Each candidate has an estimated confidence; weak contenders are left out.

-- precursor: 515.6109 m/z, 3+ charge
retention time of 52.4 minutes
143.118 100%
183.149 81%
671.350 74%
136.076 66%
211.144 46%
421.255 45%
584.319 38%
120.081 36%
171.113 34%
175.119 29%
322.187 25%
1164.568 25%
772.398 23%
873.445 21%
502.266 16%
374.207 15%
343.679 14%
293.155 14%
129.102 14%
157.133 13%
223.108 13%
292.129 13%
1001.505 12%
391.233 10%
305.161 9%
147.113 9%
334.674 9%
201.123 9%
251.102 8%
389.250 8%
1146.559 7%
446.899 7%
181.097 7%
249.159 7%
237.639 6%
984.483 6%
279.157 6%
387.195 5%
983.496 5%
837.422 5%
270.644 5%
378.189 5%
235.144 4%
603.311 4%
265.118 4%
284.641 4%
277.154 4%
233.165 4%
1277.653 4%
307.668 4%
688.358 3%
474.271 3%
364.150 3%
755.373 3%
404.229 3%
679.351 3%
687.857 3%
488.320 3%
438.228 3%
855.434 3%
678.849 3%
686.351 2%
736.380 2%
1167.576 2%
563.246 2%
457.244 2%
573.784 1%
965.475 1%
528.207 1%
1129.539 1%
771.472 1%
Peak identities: 175.119 [y1 +R]; 322.187 [y2 +F]; 421.255 [y3 +V]; 584.319 [y4 +Y]; 671.350 [y5 +S]; 772.398 [y6 +T]; 873.445 [y7 +T]; 1001.505 [y8 +Q]; 1164.568 [y9 +Y]; 1277.653 [y10 +I]; 687.857 [y11^2+ +P]; 171.113 [b2 +AV]; 305.161 [y2-NH3]; 404.229 [y3-NH3]; 755.373 [y6-NH3]; 378.189 [y6-NH3^2+]; 855.434 [y7-H2O]; 983.496 [y8-H2O]; 984.483 [y8-NH3]; 1146.559 [y9-H2O]; 573.784 [y9-H2O^2+]; 678.849 [y11-H2O^2+]; 143.118 [a2]; 183.149 [int(PI-CO)]; 211.144 [int(PI)]; 223.108 [int(SY-CO)]; 249.159 [int(IY-CO)]; 251.102 [int(SY)]; 277.154 [int(IY)]; 292.129 [int(YQ)]; 374.207 [int(PIY)]; 502.266 [int(PIYQ)]; 603.311 [int(PIYQT)]; 120.081 [imm. F]; 136.076 [imm. Y]; 679.351 [y11-H2O^2+ 13C]; 688.358 [y11^2+ 13C]
Assignment: AVPIYQTTSYVFR, very strong
Modifications: none
Formula: C73H109N17O20
Monoisotopic mass: 1543.8035 Da
Matched intensity: 81%
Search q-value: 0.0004
Precursor neutral mass: 1543.811 Da

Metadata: enzyme=trypsin. Spectra from Q Exactive HF.